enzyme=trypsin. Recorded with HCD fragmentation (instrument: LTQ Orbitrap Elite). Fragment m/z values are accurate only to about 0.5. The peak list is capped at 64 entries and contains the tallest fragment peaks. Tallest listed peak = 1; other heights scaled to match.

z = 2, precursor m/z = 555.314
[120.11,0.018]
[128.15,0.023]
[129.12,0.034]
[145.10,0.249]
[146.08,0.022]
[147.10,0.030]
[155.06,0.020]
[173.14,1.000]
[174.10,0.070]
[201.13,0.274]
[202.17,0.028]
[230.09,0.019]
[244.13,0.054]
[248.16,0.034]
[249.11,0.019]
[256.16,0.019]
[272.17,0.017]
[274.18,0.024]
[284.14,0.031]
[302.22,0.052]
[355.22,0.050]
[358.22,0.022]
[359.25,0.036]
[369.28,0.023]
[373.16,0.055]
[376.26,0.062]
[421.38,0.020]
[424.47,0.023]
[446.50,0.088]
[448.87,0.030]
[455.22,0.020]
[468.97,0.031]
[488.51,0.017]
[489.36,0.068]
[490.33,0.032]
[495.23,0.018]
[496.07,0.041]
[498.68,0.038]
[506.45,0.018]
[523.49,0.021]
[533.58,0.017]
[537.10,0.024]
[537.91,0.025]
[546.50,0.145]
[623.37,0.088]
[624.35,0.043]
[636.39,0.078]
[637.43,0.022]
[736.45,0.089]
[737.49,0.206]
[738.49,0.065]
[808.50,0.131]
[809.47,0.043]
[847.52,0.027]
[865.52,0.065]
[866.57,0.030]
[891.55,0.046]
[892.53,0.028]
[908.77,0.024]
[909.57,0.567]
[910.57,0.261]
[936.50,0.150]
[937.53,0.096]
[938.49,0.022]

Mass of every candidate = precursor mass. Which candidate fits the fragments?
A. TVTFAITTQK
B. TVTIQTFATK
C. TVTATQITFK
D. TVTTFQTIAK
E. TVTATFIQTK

E. Compare the matched b and y ions: 8 for A, 8 for B, 10 for C, 7 for D and 13 for E.

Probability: 99%
Fragment ions: 120.11 is Imm-F; 129.12 is y1-H2O+; 147.10 is y1+; 173.14 is a2+; 201.13 is b2+; 248.16 is y2+; 274.18 is a3+; 284.14 is b3-H2O+; 302.22 is b3+; 355.22 is b4-H2O+; 358.22 is y3-H2O+; 359.25 is y3-NH3+; 369.28 is y6++; 373.16 is b4+; 376.26 is y3+; 446.50 is y8-H2O++; 489.36 is y4+; 546.50 is precursor-H2O++; 636.39 is y5+; 637.43 is y5+ 13C; 737.49 is y6+; 738.49 is y6+ 13C; 808.50 is y7+; 809.47 is y7+ 13C; 891.55 is y8-H2O+; 909.57 is y8+; 910.57 is y8+ 13C